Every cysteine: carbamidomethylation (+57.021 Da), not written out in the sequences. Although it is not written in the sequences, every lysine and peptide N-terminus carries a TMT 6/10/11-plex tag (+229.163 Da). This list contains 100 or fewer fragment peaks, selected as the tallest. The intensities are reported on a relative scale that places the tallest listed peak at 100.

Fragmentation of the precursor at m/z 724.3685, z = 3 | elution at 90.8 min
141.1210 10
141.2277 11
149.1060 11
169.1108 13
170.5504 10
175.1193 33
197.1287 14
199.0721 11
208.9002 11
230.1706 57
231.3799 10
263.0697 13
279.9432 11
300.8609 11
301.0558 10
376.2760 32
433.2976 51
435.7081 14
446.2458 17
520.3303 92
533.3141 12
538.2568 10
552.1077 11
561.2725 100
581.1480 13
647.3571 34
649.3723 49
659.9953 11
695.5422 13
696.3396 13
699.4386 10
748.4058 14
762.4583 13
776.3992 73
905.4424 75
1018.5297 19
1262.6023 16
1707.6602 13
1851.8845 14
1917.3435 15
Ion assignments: 376.2760 is y1+ +K, 433.2976 is y2+ +G, 520.3303 is y3+ +S, 649.3723 is y4+ +E, 762.4583 is y5+ +L, 533.3141 is b3+ +TTT, 647.3571 is b4+ +N, 776.3992 is b5+ +E, 905.4424 is b6+ +E, 1018.5297 is b7+ +L, 1262.6023 is b9+ +ED, 446.2458 is y6-H2O++, 748.4058 is a5+, 263.0697 is internal DM[+15.9949], 230.1706 is cleaved tag
Assignment: TTTNEELEDM[+15.9949]LESGK (99%)
PTMs: oxidation on M10
Calculated mass: 2170.0717 Da
Matched intensity: 58%
Organism: Mus musculus
Neutral mass: 2170.084 Da

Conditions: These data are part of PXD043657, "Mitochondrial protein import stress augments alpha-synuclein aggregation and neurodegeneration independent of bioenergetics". The sample comes from Mus musculus. Recorded for this sample: material: spinal cord, Triton X-100 insoluble fraction; extract: 0.5% Triton X-100 insoluble fraction. enzyme=trypsin. Instrument | Orbitrap Fusion Lumos.